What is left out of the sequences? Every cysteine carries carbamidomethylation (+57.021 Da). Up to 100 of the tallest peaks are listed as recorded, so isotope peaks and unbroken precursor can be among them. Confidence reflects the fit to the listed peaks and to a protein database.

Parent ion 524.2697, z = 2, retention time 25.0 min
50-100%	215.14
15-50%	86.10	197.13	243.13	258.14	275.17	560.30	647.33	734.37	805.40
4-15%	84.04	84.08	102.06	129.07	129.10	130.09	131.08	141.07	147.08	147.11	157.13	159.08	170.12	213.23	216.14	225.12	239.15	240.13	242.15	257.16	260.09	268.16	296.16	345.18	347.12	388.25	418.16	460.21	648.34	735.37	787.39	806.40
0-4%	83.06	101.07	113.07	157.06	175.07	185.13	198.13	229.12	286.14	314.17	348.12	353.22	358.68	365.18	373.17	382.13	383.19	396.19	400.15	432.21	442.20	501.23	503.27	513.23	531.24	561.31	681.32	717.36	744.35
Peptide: ELASSGDIQK [0.99]
Modified residues: none
Monoisotopic mass: 1046.5244 Da
Error: +0.4 ppm
Intensity explained: 81%
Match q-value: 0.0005
From protein: Alpha-2-macroglobulin (DPMN_107739, A0A9D4K7I7)
Residues: 1534-1543
Species: Dreissena polymorpha
Observed mass: 1046.525 Da
Peak assignments:
84.04  E-H2O immonium
84.08  K-NH3 immonium
86.10  L/I immonium
101.07  Q immonium
102.06  a1+
129.10  y1-H2O+
130.09  y1-NH3+
131.08  AS-CO internal
141.07  AS-H2O internal
147.08  SS-CO internal
147.11  y1+
157.06  SS-H2O internal
157.13  LA-CO internal
159.08  AS internal
175.07  SS internal
185.13  LA internal
215.14  a2+
216.14  a2+ 13C
225.12  b2-H2O+
229.12  DI internal
242.15  IQ internal
243.13  b2+
257.16  y2-H2O+
258.14  y2-NH3+
260.09  SGD internal
275.17  y2+
286.14  GDI internal
296.16  b3-H2O+
314.17  b3+
347.12  SSGD internal
348.12  SSGD internal 13C
358.68  y7-H2O++
373.17  SGDI internal
383.19  b4-H2O+
388.25  y3+
560.30  y5+
561.31  y5+ 13C
647.33  y6+
648.34  y6+ 13C
734.37  y7+
735.37  y7+ 13C
787.39  y8-H2O+
805.40  y8+
806.40  y8+ 13C

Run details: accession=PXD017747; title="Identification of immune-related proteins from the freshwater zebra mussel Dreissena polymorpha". The specimen is from Dreissena polymorpha. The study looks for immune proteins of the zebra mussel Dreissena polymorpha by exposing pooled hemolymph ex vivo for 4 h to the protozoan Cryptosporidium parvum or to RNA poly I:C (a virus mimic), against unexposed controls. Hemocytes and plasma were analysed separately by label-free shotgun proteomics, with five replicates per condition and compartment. Digest: trypsin. Instrument: Q Exactive HF.